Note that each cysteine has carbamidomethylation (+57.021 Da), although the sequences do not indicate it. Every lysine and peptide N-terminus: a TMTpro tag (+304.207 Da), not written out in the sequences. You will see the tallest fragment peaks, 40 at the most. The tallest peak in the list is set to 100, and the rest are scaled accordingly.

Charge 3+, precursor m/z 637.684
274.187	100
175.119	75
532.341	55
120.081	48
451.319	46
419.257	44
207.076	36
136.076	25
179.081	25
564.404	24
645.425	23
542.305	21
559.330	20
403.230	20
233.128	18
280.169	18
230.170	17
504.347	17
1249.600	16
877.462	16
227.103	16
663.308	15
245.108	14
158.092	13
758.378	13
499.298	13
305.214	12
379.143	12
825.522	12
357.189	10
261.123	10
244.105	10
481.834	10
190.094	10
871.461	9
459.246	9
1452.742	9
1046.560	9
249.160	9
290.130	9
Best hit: NLICAFLTDREVR (confidence 0.99)
Modified residues: only the fixed ones; Chemical formula: C77[13C]7H140N22[15N]2O24S; Calculated mass: 1910.0369 Da; Matched intensity: 58%; Backbone bonds with an ion: 7 of 12; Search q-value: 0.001; Observed mass: 1910.030 Da; Order not shown by the fragments: C4-D9
Peak labels:
ion	m/z
immonium F	120.08
y1-NH3	158.09
y1	175.12
y2	274.19
y4++	280.17
tag ion	305.21
int CAF	379.14
y3	403.23
b1	419.26
a2	504.35
b2	532.34
y4-NH3	542.31
y4	559.33
b3	645.43
y6-NH3	758.38
y7-NH3	871.46
y10-NH3	1249.60

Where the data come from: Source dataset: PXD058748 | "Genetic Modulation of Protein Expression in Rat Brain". The sample originates from Rattus norvegicus. Conditions of this sample: material: whole brain. Enzyme used for proteolysis: trypsin. For these measurements the instrument was Orbitrap Fusion and fragmentation was done by HCD.